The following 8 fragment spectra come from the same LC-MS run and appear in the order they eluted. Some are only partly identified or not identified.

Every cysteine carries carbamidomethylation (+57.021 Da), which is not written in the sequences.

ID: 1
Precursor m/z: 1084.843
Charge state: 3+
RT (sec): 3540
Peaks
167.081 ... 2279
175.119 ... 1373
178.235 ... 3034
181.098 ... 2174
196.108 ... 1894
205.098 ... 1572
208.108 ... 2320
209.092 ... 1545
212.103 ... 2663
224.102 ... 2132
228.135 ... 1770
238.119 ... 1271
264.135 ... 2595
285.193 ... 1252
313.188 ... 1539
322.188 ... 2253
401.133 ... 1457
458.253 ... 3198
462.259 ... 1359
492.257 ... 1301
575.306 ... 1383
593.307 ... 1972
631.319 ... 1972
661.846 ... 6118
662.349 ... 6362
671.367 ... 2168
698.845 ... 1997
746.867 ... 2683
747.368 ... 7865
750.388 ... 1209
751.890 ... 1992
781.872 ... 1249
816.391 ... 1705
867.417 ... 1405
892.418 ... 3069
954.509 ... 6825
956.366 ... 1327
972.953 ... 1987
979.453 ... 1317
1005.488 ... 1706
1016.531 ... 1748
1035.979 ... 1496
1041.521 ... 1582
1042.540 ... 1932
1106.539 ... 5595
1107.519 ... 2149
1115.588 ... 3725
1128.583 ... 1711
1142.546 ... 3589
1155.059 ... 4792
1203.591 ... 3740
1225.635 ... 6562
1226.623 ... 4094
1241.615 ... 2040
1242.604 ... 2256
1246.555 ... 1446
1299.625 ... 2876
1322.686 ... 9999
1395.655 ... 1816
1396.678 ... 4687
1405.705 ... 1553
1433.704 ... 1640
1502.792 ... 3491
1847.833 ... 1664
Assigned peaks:
175.119  y1 +R
458.253  y3 +PW
671.367  y6 +GGV
954.509  y9 +PSV
1128.583  y11 +SS
1225.635  y12 +P
1322.686  y13 +P
661.846  y13^2+
492.257  b5
593.307  b6 +T
1405.705  y14-H3PO4
1502.792  y15-H3PO4
751.890  y15-H3PO4^2+
238.119  b3-H2O
1016.531  b10-H3PO4
1241.615  b13-H3PO4
228.135  a3
313.188  int VGGV
662.349  y13^2+ iso1
Sequences that fit: {"GTPVHTPKES[Phospho]PAGTPNPT[Phospho]PPSSPSVGGVPWR via the M+1 peak": "50%", "GTPVHTPKESPAGT[Phospho]PNPT[Phospho]PPSSPSVGGVPWR via the M+1 peak": "25%", "GTPVHTPKES[Phospho]PAGT[Phospho]PNPTPPSSPSVGGVPWR via the M+1 peak": "10%"}
The peaks do not settle the modification site.
Species: Mus musculus

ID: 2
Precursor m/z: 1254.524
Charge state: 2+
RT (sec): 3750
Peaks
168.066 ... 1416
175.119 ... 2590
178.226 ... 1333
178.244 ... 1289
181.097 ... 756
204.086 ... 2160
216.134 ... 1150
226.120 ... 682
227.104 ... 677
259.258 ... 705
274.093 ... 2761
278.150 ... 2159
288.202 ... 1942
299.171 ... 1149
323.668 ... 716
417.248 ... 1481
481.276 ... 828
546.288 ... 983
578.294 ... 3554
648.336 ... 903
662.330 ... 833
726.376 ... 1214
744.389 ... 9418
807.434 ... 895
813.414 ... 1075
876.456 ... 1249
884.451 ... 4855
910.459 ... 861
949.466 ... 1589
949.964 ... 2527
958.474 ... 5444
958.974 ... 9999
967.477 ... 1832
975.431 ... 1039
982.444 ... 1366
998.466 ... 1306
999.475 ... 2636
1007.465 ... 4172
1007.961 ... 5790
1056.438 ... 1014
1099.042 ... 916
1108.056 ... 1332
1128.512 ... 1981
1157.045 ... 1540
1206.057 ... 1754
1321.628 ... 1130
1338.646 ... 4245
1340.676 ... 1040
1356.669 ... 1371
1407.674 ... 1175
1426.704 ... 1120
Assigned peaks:
175.119  y1 +R
288.202  y2 +L
417.248  y3 +E
546.288  y4 +E
744.389  y6 +PT
1056.438  y18^2+
216.134  b2 +SK
726.376  y6-H2O
813.414  y7-H3PO4
884.451  y8-H3PO4
999.475  y9-H3PO4
1128.512  y10-H3PO4
1338.646  y12-H3PO4
1007.465  y18-H3PO4^2+
299.171  b3-H3PO4
807.434  b8-H3PO4
1007.961  y18-H3PO4^2+ iso1
Sequences that fit: {"SKT[Phospho]PPSNLS[Phospho]PIEDAS[Phospho]PTEELR": "90%", "S[Phospho]KTPPSNLS[Phospho]PIEDAS[Phospho]PTEELR": "5%"}
The peaks do not settle the modification site.
Monoisotopic mass: 2507.0271 Da | Species: Mus musculus

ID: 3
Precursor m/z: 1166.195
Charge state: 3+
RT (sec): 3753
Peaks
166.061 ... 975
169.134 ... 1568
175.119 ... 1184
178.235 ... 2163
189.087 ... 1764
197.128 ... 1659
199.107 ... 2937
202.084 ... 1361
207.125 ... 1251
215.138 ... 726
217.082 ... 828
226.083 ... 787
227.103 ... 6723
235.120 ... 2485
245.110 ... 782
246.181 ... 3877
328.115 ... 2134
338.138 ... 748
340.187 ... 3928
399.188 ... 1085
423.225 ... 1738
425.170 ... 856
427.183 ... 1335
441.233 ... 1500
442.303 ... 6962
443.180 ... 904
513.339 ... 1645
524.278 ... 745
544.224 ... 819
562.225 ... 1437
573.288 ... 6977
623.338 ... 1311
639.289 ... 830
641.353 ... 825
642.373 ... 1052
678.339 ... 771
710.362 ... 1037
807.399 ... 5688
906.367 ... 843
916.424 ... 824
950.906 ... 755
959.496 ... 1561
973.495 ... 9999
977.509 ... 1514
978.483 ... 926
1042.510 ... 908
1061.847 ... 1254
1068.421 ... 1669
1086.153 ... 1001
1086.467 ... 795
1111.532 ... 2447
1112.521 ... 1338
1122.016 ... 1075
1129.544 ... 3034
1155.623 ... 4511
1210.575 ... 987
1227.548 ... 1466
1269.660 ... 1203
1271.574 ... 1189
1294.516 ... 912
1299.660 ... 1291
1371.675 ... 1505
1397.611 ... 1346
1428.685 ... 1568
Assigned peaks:
246.181  y2 +VK
442.303  y4 +PV
513.339  y5 +A
642.373  y6 +E
959.496  y9 +SET
1155.623  y11 +PV
1371.675  y13 +SE
217.082  b2 +SE
443.180  b4 +PE
1122.016  y21-H2O^2+
1271.574  y24-H2O^2+
425.170  b4-H2O
639.289  b6-H3PO4
189.087  a2
340.187  int PEL
399.188  int TEAP
Sequences that fit: {"SEPELT[Phospho]TVAEVDESN[Deamidated]GEEKSEPVSETEAPVVK": "45%", "SEPELTTVAEVDESNGEEKS[Phospho]EPVSETEAPVVK via the M+1 peak": "25%", "SEPELTTVAEVDES[Phospho]NGEEKSEPVSETEAPVVK via the M+1 peak": "10%", "SEPELTT[Phospho]VAEVDESNGEEKSEPVSETEAPVVK via the M+1 peak": "10%"}
Species: Mus musculus

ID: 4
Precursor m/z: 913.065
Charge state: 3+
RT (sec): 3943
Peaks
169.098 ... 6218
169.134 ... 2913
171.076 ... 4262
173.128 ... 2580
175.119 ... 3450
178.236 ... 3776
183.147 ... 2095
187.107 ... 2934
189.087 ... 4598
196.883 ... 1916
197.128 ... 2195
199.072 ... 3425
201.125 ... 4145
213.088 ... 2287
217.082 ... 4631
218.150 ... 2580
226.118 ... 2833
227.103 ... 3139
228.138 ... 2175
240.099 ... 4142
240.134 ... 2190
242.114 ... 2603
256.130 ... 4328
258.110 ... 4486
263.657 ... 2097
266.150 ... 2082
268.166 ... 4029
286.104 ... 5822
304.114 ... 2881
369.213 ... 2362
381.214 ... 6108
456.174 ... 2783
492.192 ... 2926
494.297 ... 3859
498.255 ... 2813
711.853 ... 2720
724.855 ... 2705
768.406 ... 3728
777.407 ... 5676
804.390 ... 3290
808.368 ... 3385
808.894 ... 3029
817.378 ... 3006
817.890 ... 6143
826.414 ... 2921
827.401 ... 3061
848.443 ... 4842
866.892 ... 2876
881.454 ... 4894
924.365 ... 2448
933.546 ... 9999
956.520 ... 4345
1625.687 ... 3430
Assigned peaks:
218.150  y2 +AK
381.214  y3 +Y
494.297  y4 +I
933.546  y8
924.365  y16^2+
189.087  b2 +TS
492.192  b5 +SES
201.125  y2-NH3
171.076  b2-H2O
258.110  b3-H2O
268.166  int VPA
286.104  int SSE-H2O
304.114  int SSE
Sequences that fit: {"TSSESIVSVPAS[Phospho]S[Phospho]TSGS[Phospho]PSRVIYAK": "20%", "TSSESIVSVPASS[Phospho]T[Phospho]SGS[Phospho]PSRVIYAK": "20%", "TSSESIVSVPAS[Phospho]ST[Phospho]SGS[Phospho]PSRVIYAK": "20%", "TSSESIVSVPAS[Phospho]S[Phospho]TS[Phospho]GSPSRVIYAK": "5%"}
The peaks do not settle the modification site.

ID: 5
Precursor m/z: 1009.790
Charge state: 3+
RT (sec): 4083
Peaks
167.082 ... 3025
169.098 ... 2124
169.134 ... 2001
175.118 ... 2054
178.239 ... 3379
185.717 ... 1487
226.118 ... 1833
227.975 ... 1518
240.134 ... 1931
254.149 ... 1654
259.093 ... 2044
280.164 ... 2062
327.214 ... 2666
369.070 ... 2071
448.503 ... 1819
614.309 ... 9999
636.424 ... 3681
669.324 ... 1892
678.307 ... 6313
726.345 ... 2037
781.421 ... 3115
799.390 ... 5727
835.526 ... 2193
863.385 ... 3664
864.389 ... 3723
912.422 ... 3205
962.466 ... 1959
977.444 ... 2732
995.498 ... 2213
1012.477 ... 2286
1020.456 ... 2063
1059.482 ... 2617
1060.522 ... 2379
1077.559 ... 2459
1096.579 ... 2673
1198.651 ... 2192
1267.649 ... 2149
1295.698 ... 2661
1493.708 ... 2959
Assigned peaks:
175.118  y1 +R
678.307  y6
863.385  y8 +GQ
962.466  y9 +V
327.214  b3 +GRI
636.424  b6 +PIV
835.526  b8 +AQ
614.309  y6-CH4SO
799.390  y8-CH4SO
254.149  int PVG
864.389  y8 iso1
Sequences that fit: {"GRIPIVAQNSEEES[Phospho]PLS[Phospho]PVGQPM[Oxidation]GMAR via the M+1 peak": "55%", "GRIPIVAQNS[Phospho]EEESPLS[Phospho]PVGQPM[Oxidation]GMAR via the M+1 peak": "15%", "GRIPIVAQNS[Phospho]EEES[Phospho]PLSPVGQPM[Oxidation]GMAR via the M+1 peak": "10%", "GRIPIVAQNS[Phospho]EEES[Phospho]PLSPVGQPMGM[Oxidation]AR via the M+1 peak": "5%"}
The peaks do not settle the modification site.
Species: Mus musculus

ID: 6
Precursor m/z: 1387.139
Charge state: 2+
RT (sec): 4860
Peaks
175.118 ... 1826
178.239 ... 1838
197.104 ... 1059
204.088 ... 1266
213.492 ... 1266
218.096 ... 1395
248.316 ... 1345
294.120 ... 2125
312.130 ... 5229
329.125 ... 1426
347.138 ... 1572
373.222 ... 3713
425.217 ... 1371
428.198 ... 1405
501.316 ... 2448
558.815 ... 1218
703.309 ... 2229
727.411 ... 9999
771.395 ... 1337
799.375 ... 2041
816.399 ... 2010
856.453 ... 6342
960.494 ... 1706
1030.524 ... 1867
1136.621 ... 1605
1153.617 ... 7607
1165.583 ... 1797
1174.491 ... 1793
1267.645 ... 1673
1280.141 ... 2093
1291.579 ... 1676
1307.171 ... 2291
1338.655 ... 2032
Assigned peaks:
175.118  y1 +R
373.222  y3 +PT
501.316  y4 +K
727.411  y6 +PE
856.453  y7 +E
1153.617  y10 +PTV
347.138  b3 +NMT
703.309  b6 +VEQ
816.399  b7 +L
1030.524  b9 +LT
329.125  b3-H2O
428.198  b4-H2O
799.375  b7-NH3
218.096  a2
Sequences that fit: {"NMTVEQLLTGS[Phospho]PTS[Phospho]PTVEPEKPTR via the M+1 peak": "60%", "NMTVEQLLTGSPT[Phospho]S[Phospho]PTVEPEKPTR via the M+1 peak": "15%", "NMTVEQLLT[Phospho]GSPTS[Phospho]PTVEPEKPTR via the M+1 peak": "5%"}
The peaks do not settle the modification site.
Species: Mus musculus

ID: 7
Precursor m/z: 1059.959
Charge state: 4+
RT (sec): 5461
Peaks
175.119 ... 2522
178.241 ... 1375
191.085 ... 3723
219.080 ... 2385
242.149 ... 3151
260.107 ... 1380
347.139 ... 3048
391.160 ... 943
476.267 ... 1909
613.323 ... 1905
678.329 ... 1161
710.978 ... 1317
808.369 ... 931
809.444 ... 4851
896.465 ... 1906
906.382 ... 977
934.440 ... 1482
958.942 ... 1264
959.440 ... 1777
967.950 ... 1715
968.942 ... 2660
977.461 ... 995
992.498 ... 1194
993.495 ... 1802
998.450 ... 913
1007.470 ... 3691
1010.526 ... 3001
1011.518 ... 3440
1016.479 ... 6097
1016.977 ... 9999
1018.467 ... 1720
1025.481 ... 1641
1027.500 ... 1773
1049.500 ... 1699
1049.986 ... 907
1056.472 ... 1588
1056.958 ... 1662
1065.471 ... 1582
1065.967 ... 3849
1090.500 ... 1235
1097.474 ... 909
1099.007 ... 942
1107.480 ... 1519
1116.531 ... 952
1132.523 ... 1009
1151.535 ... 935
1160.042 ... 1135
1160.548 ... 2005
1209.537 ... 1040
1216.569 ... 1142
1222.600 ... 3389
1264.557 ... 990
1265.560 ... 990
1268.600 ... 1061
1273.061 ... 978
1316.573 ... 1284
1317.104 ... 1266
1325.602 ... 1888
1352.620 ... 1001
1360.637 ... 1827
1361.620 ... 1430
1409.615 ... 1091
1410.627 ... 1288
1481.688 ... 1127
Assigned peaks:
175.119  y1 +R
476.267  y4 +GML
613.323  y5 +H
809.444  y7 +PV
1010.526  y9 +NS
1222.600  y11 +PD
1065.471  y19^2+
219.080  b2 +SM
347.139  b3 +Q
993.495  y9-NH3
967.950  y18-H3PO4^2+
1016.479  y19-H3PO4^2+
1056.958  y19-NH3^2+
1273.061  y23-H3PO4^2+
1316.573  y24-H3PO4^2+
191.085  a2
391.160  int QFD
1016.977  y19-H3PO4^2+ iso1
1065.967  y19^2+ iso1
Sequences that fit: {"SMQFDDSIGVLQANSQGFT[Phospho]PPGMDRSS[Phospho]PDNSPVHGMLR via the M+1 peak": "65%", "SMQFDDSIGVLQANSQGFT[Phospho]PPGMDRS[Phospho]SPDNSPVHGMLR via the M+1 peak": "15%", "SMQFDDSIGVLQANS[Phospho]QGFTPPGMDRSS[Phospho]PDNSPVHGMLR via the M+1 peak": "5%"}
The peaks do not settle the modification site.
Species: Mus musculus

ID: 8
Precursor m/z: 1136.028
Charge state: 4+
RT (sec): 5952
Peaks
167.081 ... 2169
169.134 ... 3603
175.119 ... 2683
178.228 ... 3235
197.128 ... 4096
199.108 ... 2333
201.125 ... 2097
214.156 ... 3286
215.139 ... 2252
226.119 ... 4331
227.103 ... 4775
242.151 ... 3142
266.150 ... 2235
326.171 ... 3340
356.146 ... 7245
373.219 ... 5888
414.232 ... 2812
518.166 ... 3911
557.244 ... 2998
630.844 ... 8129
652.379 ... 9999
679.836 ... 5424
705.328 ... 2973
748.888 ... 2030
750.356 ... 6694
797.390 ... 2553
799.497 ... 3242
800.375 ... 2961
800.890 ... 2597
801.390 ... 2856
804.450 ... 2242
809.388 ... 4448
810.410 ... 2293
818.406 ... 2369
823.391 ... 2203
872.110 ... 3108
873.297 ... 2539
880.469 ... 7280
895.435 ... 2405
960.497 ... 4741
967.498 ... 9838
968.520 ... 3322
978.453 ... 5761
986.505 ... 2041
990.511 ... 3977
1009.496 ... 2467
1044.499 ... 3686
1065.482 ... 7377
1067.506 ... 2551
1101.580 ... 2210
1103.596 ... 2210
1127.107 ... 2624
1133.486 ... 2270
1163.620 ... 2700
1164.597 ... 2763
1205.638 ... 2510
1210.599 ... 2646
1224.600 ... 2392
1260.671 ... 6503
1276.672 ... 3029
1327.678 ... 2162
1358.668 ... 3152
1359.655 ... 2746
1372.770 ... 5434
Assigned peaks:
175.119  y1 +R
373.219  y3 +PT
750.356  y6 +PLS[Phospho]
978.453  y8 +PM
1065.482  y9 +S
1358.668  y12 +PPV
679.836  y12^2+
242.151  b2 +QL
414.232  b4 +TA
800.375  b7 +CPE
809.388  b14^2+
652.379  y6-H3PO4
880.469  y8-H3PO4
967.498  y9-H3PO4
1163.620  y11-H3PO4
1260.671  y12-H3PO4
630.844  y12-H3PO4^2+
326.171  b3-NH3
557.244  b5-NH3
895.435  b8-H2O
800.890  b14-NH3^2+
214.156  a2
169.134  int PV-CO
197.128  int PV
199.108  int PT
215.139  int LT
226.119  int QP
227.103  int PE
356.146  int PEE
705.328  int PHNVQE
801.390  b14-NH3^2+ iso1
Sequences that fit: {"QLTACPELPHNVQEILGLAQPEEPSS[Phospho]PS[Phospho]PPVSPMPLS[Phospho]PTR": "40%", "QLTACPELPHNVQEILGLAQPEEPS[Phospho]S[Phospho]PSPPVSPMPLS[Phospho]PTR": "25%", "QLTACPELPHNVQEILGLAQPEEPS[Phospho]SPS[Phospho]PPVSPMPLS[Phospho]PTR": "15%"}
The peaks do not settle the modification site.

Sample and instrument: The analysed material came from Mus musculus. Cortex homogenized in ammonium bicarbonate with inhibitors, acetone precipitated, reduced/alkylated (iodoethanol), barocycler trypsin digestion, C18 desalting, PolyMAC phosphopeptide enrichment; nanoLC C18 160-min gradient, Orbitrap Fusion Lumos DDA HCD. The sample: strain: C57; material: sensorimotor cortex homogenate; treatment: monomeric alpha-synuclein (control); time: 3 months post-injection; extract: phosphopeptide enrichment (PolyMAC). The peptides result from digestion with trypsin. Which instrument and fragmentation? Orbitrap Fusion Lumos and HCD.